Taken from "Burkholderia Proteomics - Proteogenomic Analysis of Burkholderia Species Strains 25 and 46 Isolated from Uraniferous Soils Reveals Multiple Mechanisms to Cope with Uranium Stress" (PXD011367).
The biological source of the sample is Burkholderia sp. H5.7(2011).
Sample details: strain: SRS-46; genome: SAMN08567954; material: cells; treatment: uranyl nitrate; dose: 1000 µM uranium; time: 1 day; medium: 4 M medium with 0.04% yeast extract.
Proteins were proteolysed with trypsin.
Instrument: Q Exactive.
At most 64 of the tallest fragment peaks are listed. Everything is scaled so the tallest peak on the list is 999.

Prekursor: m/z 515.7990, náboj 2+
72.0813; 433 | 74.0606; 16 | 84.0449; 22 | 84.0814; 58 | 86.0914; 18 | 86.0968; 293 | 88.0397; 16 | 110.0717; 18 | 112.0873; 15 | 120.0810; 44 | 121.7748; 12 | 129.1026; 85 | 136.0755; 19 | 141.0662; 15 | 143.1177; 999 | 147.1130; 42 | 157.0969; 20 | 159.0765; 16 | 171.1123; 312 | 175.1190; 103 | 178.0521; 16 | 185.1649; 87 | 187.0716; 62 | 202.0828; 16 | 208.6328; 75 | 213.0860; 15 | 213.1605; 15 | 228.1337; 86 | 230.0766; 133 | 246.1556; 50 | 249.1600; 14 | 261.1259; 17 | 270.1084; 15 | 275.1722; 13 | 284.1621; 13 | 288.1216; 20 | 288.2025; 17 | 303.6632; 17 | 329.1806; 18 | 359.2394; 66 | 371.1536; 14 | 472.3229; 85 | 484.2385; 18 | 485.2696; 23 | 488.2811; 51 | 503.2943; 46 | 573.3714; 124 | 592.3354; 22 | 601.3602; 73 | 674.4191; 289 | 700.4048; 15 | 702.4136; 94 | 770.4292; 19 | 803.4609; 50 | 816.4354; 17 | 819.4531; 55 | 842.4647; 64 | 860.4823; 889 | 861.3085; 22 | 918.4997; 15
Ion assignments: 72.08 (immonium V), 74.06 (immonium T), 84.04 (immonium E-18), 86.10 (immonium L/I), 112.09 (immonium R-17), 129.10 (int VG-28), 143.12 (a2), 157.10 (int VG), 159.08 (int GE-28), 171.11 (b2), 175.12 (y1), 187.07 (int GE), 228.13 (b3), 246.16 (y2), 359.24 (y3), 472.32 (y4), 573.37 (y5), 674.42 (y6), 803.46 (y7), 842.46 (y8-18), 860.48 (y8)
Candidate: AVGETTIIAR
Confidence in the match: near certain
Runners-up: -
Chemical formula: C44H79N13O15
Theoretical neutral mass: 1029.5819 Da
Error: +1.5 ppm
Bond coverage: 8 of 9
Order not shown by the fragments: A1-V2